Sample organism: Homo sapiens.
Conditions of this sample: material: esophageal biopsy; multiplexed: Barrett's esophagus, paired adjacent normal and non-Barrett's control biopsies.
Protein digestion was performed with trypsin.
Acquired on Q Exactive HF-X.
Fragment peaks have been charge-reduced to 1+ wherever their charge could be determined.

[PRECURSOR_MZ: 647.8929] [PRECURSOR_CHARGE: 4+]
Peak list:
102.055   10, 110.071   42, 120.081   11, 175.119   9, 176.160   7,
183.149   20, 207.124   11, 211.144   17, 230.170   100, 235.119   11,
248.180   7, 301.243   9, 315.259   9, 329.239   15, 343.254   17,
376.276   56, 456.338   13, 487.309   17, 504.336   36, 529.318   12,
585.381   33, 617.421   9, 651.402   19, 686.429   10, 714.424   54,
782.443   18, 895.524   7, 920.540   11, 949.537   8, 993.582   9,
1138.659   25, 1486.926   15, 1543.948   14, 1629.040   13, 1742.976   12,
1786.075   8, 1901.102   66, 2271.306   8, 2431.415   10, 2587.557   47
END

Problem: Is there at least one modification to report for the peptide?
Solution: Yes. Mods: a TMT 6/10/11-plex tag on the N-terminus, a TMT 6/10/11-plex tag on K3, a TMT 6/10/11-plex tag on K5 and a TMT 6/10/11-plex tag on K15.

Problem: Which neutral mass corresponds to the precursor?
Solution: The neutral mass is 2587.542 Da, from (m/z − 1.00728) × 4.

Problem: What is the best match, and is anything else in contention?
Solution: [+229.1629]-DAK[+229.1629]NK[+229.1629]LEGLEDALQK[+229.1629], 0.99

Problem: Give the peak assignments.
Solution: 376.28: y1, 504.34: y2, 617.42: y3, 1486.93: b7, 1543.95: b8, 1786.08: b10, 1901.10: b11, 487.31: y2-17, 102.06: imm(E), 230.17: intact tag

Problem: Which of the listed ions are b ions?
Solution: b7, b8, b10 and b11.

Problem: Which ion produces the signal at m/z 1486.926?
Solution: Ion b7 is the peak at m/z 1486.926: the first 7 residues (DAKNKLE), charge 1+.

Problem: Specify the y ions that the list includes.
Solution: y1, y2 and y3.

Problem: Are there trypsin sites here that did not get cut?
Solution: Yes, 2; the enzyme did not cut after K3 and K5.